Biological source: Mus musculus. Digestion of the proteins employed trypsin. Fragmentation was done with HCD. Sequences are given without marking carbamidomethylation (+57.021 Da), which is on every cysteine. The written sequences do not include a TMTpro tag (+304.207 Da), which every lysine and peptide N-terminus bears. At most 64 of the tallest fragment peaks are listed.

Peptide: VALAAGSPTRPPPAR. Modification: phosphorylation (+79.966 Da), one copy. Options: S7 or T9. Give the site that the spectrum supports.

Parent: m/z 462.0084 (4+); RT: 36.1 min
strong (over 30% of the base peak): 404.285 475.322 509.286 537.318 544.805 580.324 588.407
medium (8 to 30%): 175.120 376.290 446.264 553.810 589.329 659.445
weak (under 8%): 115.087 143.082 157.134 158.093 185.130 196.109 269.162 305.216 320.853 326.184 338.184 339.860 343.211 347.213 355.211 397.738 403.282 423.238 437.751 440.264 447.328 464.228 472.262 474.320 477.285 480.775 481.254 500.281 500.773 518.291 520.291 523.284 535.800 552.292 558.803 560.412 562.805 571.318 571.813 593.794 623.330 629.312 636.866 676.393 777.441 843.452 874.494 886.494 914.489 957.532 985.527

Site = S7; peptide = VALAAGS[+79.9663]PTRPPPAR. The observation of y7++ at 397.738 and y8++ at 446.264 is consistent with S7 and inconsistent with T9.

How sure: near certain
What each peak is:
mz,ion
115.087,AA-CO internal
143.082,AA internal
157.134,AL-CO internal
158.093,y1-NH3+
175.120,y1+
185.130,AL internal
269.162,y5++
305.216,tag ion
326.184,y3-NH3+
343.211,y3+
347.213,y6++
355.211,PTR internal
376.290,a1+
397.738,y7++
404.285,b1+
423.238,y4-NH3+
437.751,y8-NH3++
440.264,y4+
446.264,y8++
447.328,a2+
475.322,b2+
480.775,y9-H3PO4++
481.254,y14+++
509.286,y10-H3PO4++
520.291,y5-NH3+
537.318,y5+
544.805,y11-H3PO4++
560.412,a3+
580.324,y12-H3PO4++
588.407,b3+
593.794,y11++
629.312,y12++
636.866,y13-H3PO4++
659.445,b4+
676.393,y6-NH3+
777.441,y7-NH3+
874.494,y8-NH3+